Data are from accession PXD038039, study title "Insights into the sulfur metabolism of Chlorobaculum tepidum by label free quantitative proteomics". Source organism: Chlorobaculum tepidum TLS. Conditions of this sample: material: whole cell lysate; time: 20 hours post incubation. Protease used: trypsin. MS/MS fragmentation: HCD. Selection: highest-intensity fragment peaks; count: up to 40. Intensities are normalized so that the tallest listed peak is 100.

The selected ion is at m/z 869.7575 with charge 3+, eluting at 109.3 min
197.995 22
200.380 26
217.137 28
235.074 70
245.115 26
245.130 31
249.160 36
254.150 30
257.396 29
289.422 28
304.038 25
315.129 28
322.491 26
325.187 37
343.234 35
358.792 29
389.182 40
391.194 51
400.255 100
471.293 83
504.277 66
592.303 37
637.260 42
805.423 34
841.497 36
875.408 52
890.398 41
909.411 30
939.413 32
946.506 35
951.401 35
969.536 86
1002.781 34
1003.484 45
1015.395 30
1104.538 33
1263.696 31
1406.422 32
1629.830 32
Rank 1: TDDPAHPGVLM[Oxidation]VM[Oxidation]NQGDVNLAGPVK (90%)
Theoretical neutral mass: 2606.2469 Da
Precursor mass error: +1.5 ppm
Matched intensity: 32%
Bonds covered: 7 of 24
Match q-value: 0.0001
Protein: Sulfate adenylyltransferase (sat, Q8KE30)
Neutral mass: 2606.251 Da
Order not fixed by the main ion series: T1-H6, P7-V9, M11-Q15, G16-L20, P23-K25
Interpreted peaks:
254.150,int. PGV
325.187,int. AGPV
343.234,y3
400.255,y4
471.293,y5
637.260,b6
890.398,b9
969.536,y10
1003.484,b10